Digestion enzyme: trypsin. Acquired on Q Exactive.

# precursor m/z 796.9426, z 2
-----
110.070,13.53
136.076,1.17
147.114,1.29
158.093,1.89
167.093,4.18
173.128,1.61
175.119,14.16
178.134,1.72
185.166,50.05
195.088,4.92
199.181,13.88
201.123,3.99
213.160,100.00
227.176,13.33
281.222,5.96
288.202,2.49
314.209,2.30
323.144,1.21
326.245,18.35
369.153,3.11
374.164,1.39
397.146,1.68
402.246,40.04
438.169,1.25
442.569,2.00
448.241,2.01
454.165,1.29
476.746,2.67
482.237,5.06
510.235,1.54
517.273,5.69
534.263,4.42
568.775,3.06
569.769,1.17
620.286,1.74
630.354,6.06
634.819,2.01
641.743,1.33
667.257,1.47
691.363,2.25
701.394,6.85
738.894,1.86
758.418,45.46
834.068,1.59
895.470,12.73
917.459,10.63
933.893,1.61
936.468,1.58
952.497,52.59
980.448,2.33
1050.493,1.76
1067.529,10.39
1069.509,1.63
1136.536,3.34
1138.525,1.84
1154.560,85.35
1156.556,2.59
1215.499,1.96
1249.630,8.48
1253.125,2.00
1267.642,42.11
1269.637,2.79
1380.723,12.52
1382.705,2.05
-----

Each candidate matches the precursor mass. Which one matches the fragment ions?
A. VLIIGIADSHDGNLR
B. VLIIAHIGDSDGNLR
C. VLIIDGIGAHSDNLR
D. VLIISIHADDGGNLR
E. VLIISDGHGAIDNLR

Option: E; peptide: VLIISDGHGAIDNLR.

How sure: 99%
Interpreted peaks:
| m/z | ion |
|---|---|
| 110.07 | Imm-H |
| 158.09 | y1-NH3 |
| 167.09 | int GH-CO |
| 173.13 | int IS-CO |
| 175.12 | y1 |
| 185.17 | a2 |
| 195.09 | int GH |
| 199.18 | int LI-CO |
| 201.12 | int IS |
| 213.16 | b2 |
| 227.18 | int LI |
| 288.20 | y2 |
| 314.21 | int IIS |
| 323.14 | int GHGA |
| 326.25 | b3 |
| 397.15 | int SDGH |
| 402.25 | y3 |
| 448.24 | y8++ |
| 476.75 | y9++ |
| 517.27 | y4 |
| 534.26 | y10++ |
| 568.78 | y11-H2O++ |
| 630.35 | y5 |
| 701.39 | y6 |
| 738.89 | y14-NH3++ |
| 758.42 | y7 |
| 895.47 | y8 |
| 952.50 | y9 |
| 1050.49 | y10-NH3 |
| 1067.53 | y10 |
| 1136.54 | y11-H2O |
| 1154.56 | y11 |
| 1249.63 | y12-H2O |
| 1267.64 | y12 |
| 1380.72 | y13 |